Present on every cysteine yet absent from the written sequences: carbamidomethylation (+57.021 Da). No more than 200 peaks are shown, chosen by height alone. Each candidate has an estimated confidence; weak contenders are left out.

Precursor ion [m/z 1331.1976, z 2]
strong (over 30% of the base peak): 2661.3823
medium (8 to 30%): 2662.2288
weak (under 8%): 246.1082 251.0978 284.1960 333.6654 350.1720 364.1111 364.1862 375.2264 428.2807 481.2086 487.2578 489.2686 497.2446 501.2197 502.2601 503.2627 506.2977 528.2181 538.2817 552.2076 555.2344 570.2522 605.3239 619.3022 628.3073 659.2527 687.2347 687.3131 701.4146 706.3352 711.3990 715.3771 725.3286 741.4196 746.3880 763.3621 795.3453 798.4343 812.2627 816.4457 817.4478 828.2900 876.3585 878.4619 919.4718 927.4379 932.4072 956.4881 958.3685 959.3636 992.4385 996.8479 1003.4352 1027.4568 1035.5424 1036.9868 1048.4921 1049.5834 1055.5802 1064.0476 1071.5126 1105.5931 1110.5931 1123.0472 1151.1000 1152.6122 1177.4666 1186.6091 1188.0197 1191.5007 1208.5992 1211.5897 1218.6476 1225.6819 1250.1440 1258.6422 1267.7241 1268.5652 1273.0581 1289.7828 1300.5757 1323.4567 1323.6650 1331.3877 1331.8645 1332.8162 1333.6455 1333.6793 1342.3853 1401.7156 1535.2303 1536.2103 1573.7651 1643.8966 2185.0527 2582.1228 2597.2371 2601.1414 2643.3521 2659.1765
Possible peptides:
- YSVALAWLEPDRPNGVILEYEVK (0.60)
- other (0.40)
Fragment assignments: 375.2264 y3 +EVK, 538.2817 y4 +Y, 1049.5834 y9, 251.0978 b2 +YS, 350.1720 b3 +V, 605.3239 b6 +ALA, 1401.7156 b12, 1208.5992 b21^2, 2661.3823 precursor

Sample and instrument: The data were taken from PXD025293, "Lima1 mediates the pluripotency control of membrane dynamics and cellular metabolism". Taxon: Mus musculus. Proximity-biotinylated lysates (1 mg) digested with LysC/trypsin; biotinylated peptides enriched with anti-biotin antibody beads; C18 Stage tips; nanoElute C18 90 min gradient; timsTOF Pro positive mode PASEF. Conditions of this sample: treatment: proximity-dependent biotinylation of Lima1 interactors; extract: anti-biotin antibody enrichment of biotinylated peptides. The enzyme used for digestion was trypsin. Mass spectrometer used: timsTOF Pro. Charge deconvolution was applied to those fragments whose charge was readable.